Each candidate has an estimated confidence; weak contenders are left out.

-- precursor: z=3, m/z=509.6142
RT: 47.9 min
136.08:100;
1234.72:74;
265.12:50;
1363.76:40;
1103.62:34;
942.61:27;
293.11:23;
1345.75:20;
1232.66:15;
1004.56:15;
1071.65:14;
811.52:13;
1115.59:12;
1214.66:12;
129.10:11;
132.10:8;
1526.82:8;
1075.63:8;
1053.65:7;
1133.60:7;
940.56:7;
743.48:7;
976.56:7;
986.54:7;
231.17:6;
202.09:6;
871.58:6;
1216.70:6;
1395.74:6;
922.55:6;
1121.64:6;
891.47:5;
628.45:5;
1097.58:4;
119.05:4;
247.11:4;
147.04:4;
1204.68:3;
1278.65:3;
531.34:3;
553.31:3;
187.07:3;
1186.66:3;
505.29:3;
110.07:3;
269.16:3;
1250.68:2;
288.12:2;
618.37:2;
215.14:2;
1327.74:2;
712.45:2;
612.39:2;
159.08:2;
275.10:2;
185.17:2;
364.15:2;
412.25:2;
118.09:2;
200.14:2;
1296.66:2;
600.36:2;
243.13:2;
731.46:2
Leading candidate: YEYEAKDRKIVI
Match probability: 99%
PTMs: none; Calculated mass: 1525.8140 Da; Precursor error: +4.4 ppm; Matched intensity: 63%; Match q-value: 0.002; Order not shown by the fragments: R8-I10
Fragment assignments:
  136.08 imm Y
  1234.72 y10
  265.12 a2
  1363.76 y11
  942.61 y8
  293.11 b2
  1345.75 y11-H2O
  1071.65 y9
  132.10 y1
  1526.82 p
  1053.65 y9-H2O
  743.48 y6
  231.17 y2
  871.58 y7
  1395.74 b11
  628.45 y5
  1278.65 b10-H2O
  275.10 b2-H2O
  364.15 internal YEA
  412.25 y10+++
  200.14 internal AK
  1296.66 b10

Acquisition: The sample material stems from Homo sapiens. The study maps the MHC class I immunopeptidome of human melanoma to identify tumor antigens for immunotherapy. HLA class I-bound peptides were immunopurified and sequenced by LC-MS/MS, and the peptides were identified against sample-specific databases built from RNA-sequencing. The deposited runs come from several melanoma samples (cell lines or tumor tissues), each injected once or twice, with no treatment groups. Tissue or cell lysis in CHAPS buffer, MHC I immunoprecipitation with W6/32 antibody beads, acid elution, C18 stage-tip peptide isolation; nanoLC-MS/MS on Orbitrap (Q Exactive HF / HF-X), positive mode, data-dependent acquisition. Conditions of this sample: extract: MHC class I immunoprecipitated peptides. No protease digestion was performed before the peptides were measured.